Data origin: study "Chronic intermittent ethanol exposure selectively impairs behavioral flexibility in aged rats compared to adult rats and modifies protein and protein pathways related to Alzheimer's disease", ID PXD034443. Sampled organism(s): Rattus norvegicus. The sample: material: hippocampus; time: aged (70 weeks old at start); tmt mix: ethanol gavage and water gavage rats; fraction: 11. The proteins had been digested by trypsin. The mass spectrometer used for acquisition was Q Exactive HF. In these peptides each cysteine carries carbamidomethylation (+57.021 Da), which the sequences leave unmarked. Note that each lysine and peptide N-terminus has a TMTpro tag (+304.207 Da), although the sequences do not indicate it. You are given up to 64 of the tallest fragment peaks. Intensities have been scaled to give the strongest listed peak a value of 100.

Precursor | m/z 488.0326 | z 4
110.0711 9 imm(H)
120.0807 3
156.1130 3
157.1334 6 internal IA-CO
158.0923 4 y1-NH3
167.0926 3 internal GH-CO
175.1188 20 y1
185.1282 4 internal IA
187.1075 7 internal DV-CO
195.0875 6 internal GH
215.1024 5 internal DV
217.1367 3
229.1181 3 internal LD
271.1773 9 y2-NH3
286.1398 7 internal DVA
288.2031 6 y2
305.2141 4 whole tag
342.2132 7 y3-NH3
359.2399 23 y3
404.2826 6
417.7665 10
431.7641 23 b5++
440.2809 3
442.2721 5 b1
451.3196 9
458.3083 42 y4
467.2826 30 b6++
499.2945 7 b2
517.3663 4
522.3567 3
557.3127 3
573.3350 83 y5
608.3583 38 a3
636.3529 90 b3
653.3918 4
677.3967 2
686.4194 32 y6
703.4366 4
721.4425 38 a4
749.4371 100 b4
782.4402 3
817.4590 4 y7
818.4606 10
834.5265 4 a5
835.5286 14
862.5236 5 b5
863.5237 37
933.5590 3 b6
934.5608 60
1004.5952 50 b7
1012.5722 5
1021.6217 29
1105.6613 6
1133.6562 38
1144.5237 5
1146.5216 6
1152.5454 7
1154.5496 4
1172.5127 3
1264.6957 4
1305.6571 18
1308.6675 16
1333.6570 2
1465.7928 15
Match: HGHLIAAQMLDVAIR
How sure: near certain
Mods: only the fixed ones; Elemental formula: C80[13C]7H146N24[15N]2O22S; Monoisotopic mass: 1948.1001 Da; Precursor error: +0.6 ppm; Bond coverage: 14 of 14; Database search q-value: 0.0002; Order not fixed by the main ion series: none